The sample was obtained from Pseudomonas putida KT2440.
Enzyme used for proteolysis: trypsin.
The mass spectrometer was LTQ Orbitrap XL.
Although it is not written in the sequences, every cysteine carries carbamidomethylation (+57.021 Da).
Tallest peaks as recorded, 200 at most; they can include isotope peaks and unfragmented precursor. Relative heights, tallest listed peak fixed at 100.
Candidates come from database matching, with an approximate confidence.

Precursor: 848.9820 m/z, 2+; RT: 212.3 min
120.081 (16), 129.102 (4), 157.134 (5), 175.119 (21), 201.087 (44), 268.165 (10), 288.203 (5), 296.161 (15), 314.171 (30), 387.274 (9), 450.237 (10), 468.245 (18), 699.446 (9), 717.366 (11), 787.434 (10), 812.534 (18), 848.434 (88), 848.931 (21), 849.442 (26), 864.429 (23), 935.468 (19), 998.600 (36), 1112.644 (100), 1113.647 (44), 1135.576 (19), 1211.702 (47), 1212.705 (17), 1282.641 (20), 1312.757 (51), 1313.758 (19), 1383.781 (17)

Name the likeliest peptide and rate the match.
  EALATVNGELQALVLR - confident

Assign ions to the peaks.
y1 = 175.119, y2 = 288.203, y3 = 387.274, y6 = 699.446, y7 = 812.534, y9 = 998.600, y10 = 1112.644, y11 = 1211.702, y12 = 1312.757, b2 = 201.087, b3 = 314.171, b3-H2O = 296.161, b5-H2O = 468.245, y10 isotope = 1113.647, y11 isotope = 1212.705, y12 isotope = 1313.758

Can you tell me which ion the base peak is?
m/z 1112.644 is labelled y10, which refers to the last 10 residues (NGELQALVLR), charge 1+.

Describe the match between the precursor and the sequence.
The theoretical m/z is 848.9832, which gives an error of -1.5 ppm.

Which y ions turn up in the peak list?
y1, y2, y3, y6, y7, y9, y10, y11 and y12.